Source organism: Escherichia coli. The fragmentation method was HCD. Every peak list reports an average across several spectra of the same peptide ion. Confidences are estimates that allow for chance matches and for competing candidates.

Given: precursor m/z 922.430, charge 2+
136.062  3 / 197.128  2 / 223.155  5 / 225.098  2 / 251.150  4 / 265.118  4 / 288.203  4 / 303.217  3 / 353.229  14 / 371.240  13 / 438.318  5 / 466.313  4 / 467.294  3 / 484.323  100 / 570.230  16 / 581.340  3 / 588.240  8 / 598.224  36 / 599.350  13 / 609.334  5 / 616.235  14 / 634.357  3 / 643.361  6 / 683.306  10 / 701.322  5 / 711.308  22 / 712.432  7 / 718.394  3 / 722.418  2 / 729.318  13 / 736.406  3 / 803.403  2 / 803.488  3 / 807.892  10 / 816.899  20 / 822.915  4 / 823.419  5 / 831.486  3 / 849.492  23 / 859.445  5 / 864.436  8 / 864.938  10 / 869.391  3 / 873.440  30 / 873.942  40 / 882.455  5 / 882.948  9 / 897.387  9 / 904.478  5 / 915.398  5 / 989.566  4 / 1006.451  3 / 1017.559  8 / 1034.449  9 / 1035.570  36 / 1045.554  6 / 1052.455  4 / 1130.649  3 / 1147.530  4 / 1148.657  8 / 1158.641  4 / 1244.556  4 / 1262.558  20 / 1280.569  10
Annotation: internal PV at 197.128 | internal HI-CO at 223.155 | internal HI at 251.150 | y2 at 288.203 | internal PVR at 353.229 | y4-H2O at 466.313 | y4-NH3 at 467.294 | y4 at 484.323 | y5-H2O at 581.340 | y5 at 599.350 | y10-H2O 2+ at 634.357 | y10 2+ at 643.361 | y6 at 712.432 | y7-H2O at 831.486 | y7 at 849.492 | p-H3PO4 2+ at 873.440 | p-H3PO4 2+ 13C at 873.942 | y8-H2O at 1017.559 | y8 at 1035.570 | y9-H2O at 1130.649 | y9 at 1148.657
Sequence: EY[+79.9663]ADHIWHIDPVRL (confidence 99%)
Modifications: phosphorylation on Y2 | Chemical formula: C82H119N22O25P | Theoretical neutral mass: 1842.8454 Da | Matched intensity: 48% | Protein: Glycogen phosphorylase (glgP, P0AC86)